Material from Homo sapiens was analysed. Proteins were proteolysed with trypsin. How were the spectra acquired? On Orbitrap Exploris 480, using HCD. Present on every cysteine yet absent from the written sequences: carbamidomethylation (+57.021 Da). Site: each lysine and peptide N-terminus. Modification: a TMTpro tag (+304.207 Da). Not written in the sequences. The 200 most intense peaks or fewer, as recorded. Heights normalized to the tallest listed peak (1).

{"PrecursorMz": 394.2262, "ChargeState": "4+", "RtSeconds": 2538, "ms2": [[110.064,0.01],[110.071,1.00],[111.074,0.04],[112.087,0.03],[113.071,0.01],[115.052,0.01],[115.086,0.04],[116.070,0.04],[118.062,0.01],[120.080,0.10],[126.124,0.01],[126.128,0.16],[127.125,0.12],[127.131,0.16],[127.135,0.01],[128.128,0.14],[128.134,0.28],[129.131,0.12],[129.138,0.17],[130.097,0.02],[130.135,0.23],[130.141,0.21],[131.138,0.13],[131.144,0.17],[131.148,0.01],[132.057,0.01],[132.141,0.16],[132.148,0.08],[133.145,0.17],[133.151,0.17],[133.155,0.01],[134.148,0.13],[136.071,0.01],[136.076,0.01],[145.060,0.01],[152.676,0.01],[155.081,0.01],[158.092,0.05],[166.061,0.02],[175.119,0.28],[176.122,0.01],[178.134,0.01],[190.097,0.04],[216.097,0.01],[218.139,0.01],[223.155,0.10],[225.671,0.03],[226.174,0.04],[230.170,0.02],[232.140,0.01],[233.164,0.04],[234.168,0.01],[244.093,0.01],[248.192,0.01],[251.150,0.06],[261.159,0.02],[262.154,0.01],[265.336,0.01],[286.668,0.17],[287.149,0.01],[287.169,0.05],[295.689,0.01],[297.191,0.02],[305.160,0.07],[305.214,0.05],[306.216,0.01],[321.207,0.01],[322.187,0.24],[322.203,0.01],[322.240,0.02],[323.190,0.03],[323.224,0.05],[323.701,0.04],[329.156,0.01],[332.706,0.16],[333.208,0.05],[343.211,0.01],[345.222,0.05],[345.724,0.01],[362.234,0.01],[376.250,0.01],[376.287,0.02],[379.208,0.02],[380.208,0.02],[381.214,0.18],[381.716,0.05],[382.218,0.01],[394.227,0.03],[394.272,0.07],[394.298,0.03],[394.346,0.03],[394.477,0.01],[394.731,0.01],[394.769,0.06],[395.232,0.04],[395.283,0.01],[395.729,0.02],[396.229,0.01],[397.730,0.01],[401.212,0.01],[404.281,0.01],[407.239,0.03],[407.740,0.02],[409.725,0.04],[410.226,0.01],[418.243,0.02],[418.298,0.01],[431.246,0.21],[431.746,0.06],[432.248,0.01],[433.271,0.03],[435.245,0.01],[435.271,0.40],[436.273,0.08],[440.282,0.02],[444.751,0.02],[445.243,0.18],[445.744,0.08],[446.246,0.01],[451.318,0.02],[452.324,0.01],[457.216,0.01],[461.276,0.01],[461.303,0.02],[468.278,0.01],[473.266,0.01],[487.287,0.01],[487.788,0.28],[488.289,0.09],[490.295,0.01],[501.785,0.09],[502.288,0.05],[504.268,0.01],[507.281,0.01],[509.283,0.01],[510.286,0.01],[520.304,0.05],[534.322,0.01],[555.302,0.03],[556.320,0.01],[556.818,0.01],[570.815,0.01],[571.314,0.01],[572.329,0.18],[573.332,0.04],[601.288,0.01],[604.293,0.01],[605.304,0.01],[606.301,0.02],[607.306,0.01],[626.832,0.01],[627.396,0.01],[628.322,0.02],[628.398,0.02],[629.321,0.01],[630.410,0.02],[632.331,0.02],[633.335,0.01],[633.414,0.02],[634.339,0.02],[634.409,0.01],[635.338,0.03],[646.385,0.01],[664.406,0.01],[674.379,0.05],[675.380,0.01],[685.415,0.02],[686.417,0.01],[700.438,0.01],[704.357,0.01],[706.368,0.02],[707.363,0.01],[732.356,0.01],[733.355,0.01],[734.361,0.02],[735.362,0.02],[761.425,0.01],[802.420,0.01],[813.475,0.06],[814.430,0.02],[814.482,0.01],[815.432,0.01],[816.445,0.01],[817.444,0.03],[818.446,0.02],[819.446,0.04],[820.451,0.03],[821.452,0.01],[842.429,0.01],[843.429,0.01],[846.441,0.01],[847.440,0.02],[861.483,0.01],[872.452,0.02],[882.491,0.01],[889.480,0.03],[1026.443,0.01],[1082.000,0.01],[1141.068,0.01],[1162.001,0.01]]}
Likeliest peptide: QGRN[Deamidated]GAIHIFR
Estimated confidence: confident
Also possible: none
Matched intensity: 71%
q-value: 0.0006
Species: Homo sapiens
Precursor neutral mass: 1572.876 Da
What each peak is:
* 110.071 = immonium H
* 111.074 = immonium H M+1
* 112.087 = immonium R-NH3
* 120.080 = immonium F
* 126.124 = reporter
* 126.128 = reporter
* 127.125 = reporter
* 127.131 = reporter
* 127.135 = reporter
* 128.128 = reporter
* 128.134 = reporter
* 129.131 = reporter
* 129.138 = reporter
* 130.135 = reporter
* 130.141 = reporter
* 131.138 = reporter
* 131.144 = reporter
* 131.148 = reporter
* 132.141 = reporter
* 132.148 = reporter
* 133.145 = reporter
* 133.151 = reporter
* 133.155 = reporter
* 134.148 = reporter
* 158.092 = y1-NH3
* 175.119 = y1
* 176.122 = y1 M+1
* 218.139 = y3^2+
* 223.155 = int(IH-CO)
* 233.164 = int(IF-CO)
* 234.168 = int(IF-CO) M+1
* 244.093 = int(N[Deamidated]GA)
* 251.150 = int(IH)
* 261.159 = int(IF)
* 286.668 = y4^2+
* 287.169 = y4^2+ M+1
* 305.160 = y2-NH3
* 305.214 = intact tag
* 306.216 = intact tag M+1
* 322.187 = y2
* 323.190 = y2 M+1
* 323.701 = b3^2+
* 329.156 = int(GRN[Deamidated])
* 343.211 = y5^2+
* 379.208 = int(GAIH)
* 381.214 = b4^2+
* 381.716 = b4^2+ M+1
* 382.218 = b4^2+ M+2
* 394.227 = prec^4+
* 401.212 = b5-NH3^2+
* 407.239 = y7^2+
* 407.740 = y7^2+ M+1
* 409.725 = b5^2+
* 410.226 = b5^2+ M+1
* 418.243 = b9^3+
* 433.271 = b1
* 435.271 = y3
* 436.273 = y3 M+1
* 445.243 = b6^2+
* 445.744 = b6^2+ M+1
* 446.246 = b6^2+ M+2
* 473.266 = b2-NH3
* 490.295 = b2
* 501.785 = b7^2+
* 502.288 = b7^2+ M+1
* 555.302 = y4-NH3
* 571.314 = y10^2+
* 572.329 = y4
* 573.332 = y4 M+1
* 685.415 = y5
* 686.417 = y5 M+1
* 761.425 = b4
* 813.475 = y7
* 814.482 = y7 M+1
* 861.483 = a6
* 872.452 = b6-NH3
* 889.480 = b6